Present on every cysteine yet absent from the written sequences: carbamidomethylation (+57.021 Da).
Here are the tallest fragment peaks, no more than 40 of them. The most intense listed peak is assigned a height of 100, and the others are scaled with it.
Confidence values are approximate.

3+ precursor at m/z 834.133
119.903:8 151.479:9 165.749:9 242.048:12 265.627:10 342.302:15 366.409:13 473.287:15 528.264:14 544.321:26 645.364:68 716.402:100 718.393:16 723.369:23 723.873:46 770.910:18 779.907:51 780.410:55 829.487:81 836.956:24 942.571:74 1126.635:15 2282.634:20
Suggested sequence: LRKLDEQQEFSAIILATAGLQR (90%)
Calculated monoisotopic mass: 2499.3809 Da | Intensity explained: 71%
Explained peaks:
mz,ion
473.287,y4
544.321,y5
645.364,y6
716.402,y7
723.369,b12 2+
770.910,b13-H2O 2+
779.907,b13 2+
780.410,b13 2+ isotope
829.487,y8
942.571,y9

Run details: Source species: Homo sapiens. Digestion was done with trypsin. Precursor fragmentation: HCD.